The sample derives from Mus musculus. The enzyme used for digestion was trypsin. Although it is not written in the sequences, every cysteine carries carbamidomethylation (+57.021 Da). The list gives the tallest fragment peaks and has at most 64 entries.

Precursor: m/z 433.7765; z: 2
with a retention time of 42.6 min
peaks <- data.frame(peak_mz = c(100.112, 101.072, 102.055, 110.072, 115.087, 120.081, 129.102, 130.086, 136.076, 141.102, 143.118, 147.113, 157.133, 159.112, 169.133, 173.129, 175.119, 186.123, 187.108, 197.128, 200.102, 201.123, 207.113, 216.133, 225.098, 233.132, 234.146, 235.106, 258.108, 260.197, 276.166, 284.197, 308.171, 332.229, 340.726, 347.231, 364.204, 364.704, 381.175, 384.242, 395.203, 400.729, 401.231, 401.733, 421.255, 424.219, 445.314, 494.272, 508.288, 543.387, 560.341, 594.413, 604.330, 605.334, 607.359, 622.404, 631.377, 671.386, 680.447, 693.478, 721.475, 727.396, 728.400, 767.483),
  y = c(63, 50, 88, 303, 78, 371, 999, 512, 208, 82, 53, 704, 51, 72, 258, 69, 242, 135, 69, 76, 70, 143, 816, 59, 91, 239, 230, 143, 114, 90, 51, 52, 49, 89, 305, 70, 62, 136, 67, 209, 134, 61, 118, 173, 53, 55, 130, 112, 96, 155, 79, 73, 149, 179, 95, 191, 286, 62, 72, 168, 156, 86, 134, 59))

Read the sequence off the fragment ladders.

The neutral mass calculated from the precursor m/z 433.7765 and charge 2+ is 865.538 Da.

The y series goes from the C-terminus, and its starting value is water plus a proton (19.018):
y1 147.113: +128.095 = K
y2 260.197: +113.084 = L/I
y? 543.387: +283.190 = a stretch that the mass alone does not identify
y? 680.447: +137.060 = H
y? 767.483: +87.036 = S
MH+ minus the last y ion: 99.06 = V

b series (read from the N-terminus; start 1.007, a proton):
b2 187.108: +186.101 = perhaps S + V (order unknown)
b4 395.203: +208.095 = perhaps A + H (order unknown)
b5 494.272: +99.069 = V
b6 607.359: +113.087 = L/I
Interval from the last b ion to the full peptide (MH+ less H2O): 241.18 = perhaps K + L/I (order unknown)

Given the precursor mass, the b ion at 395.203 and the y ion at 543.387 break bonds that are 71.04 apart: A

The peptide matched here is VSHAVLLK; its mass is calculated as 865.539 Da. Caveat: nothing in these steps tells L from I.

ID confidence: firm, 99%
Explained peaks:
imm(H)	110.072
y1-H2O	129.102
y1-NH3	130.086
y1	147.113
a2	159.112
b2	187.108
y2	260.197
internal AVL	284.197
internal HAV	308.171
y6++	340.726
y7++	384.242
b4	395.203
internal HAVL	421.255
b5	494.272
y5	543.387
b6	607.359
y6	680.447
y7	767.483